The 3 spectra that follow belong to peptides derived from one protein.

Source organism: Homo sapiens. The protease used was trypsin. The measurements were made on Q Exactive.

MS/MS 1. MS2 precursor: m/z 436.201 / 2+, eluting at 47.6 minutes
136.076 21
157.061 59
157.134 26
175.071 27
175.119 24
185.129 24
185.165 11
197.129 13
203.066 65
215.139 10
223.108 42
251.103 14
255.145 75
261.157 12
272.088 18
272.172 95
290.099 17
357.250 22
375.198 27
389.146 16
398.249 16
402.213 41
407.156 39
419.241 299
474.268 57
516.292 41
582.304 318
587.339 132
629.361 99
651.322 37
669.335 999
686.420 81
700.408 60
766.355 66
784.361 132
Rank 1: SDSYFPR (confidence 99%)
Annotated peaks:
y1	175.119
y2	272.172
y3	419.241
y4	582.304
y5	669.335
y6	784.361
b2	203.066
b3	290.099
y2-NH3	255.145
y3-NH3	402.213
y5-H2O	651.322
y6-H2O	766.355
b3-H2O	272.088
a2	175.071
SY-CO internal	223.108
SY internal	251.103
immonium Y	136.076

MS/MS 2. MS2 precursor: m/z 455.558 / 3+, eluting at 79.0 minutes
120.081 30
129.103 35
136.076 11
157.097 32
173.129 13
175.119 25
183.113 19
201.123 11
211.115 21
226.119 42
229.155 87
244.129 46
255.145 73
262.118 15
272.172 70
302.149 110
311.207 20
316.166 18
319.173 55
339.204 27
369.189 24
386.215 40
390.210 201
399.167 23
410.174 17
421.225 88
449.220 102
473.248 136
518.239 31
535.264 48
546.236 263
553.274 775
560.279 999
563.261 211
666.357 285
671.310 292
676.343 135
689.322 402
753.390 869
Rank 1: PGFFNLESSNPR (confidence 99%)
Annotated peaks:
y1	175.119
y2	272.172
y3	386.215
y4	473.248
y5	560.279
y6	689.322
b3	302.149
b4	449.220
b5	563.261
b6	676.343
y2-NH3	255.145
y3-NH3	369.189
y6-H2O	671.310
b5-NH3	546.236
a4	421.225
a5	535.264
FN internal	262.118
immonium F	120.081

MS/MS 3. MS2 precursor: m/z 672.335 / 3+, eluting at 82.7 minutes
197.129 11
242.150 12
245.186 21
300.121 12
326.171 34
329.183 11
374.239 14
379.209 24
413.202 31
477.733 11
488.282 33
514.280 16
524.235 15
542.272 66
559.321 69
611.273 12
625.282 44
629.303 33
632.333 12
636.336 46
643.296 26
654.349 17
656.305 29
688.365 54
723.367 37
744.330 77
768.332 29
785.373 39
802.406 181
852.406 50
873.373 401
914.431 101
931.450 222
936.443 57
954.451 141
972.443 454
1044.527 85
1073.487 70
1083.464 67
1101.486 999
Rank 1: QLSPLDSETLENEANNIK (confidence 99%)
Annotated peaks:
y3	374.239
y4	488.282
y5	559.321
y6	688.365
y7	802.406
y8	931.450
y9	1044.527
b2	242.150
b3	329.183
b6	654.349
y7-NH3	785.373
y8-NH3	914.431
y11-NH3++	629.303
b6-H2O	636.336
b7-H2O	723.367
b8-H2O	852.406
b9-NH3	954.451
PLD internal	326.171
SPLD internal	413.202
PLDSET internal	643.296

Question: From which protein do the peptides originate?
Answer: Laminin subunit gamma-1 (LAMC1, P11047).